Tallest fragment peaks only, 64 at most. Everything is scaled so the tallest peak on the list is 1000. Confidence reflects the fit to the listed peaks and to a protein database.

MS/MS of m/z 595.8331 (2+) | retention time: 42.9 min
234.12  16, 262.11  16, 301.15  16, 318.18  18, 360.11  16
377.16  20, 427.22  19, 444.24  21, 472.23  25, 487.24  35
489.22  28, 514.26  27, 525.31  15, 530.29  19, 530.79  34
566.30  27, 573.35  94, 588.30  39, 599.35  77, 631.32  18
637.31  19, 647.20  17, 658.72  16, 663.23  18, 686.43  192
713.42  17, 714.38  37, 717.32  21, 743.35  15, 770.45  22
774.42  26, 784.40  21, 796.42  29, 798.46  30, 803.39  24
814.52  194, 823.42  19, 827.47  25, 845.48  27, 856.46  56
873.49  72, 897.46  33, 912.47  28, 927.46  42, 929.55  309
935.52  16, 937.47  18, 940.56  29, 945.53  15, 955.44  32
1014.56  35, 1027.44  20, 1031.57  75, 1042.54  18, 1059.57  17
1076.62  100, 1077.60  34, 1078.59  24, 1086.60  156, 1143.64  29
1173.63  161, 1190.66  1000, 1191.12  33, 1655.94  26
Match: NFDKIRVWL
Confidence: high
Mods: none
Monoisotopic mass: 1189.6608 Da
Cleavages seen: 8 of 8
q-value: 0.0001
Protein match: Endoplasmic reticulum aminopeptidase 1 (ERAP1, Q9NZ08)
Residues: 925-933
Species: Homo sapiens
Neutral mass: 1189.652 Da
Stretches of unproven order: none
Peaks accounted for: a_2 = 234.12, b_2 = 262.11, b_5-NH3++ = 301.15, y_2 = 318.18, b_3-NH3 = 360.11, b_8++ = 530.29, y_4 = 573.35, y_5 = 686.43, b_6 = 774.42, y_6 = 814.52, a_7 = 845.48, b_7-NH3 = 856.46, b_7 = 873.49, y_7 = 929.55, a_8 = 1031.57, b_8-NH3 = 1042.54, b_8 = 1059.57, y_8 = 1076.62, p = 1190.66

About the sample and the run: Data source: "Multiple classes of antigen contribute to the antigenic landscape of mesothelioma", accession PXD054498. This one is from Homo sapiens. Note that the peptides were measured with no protease digestion. Measured on Bruker Daltonics timsTOF series.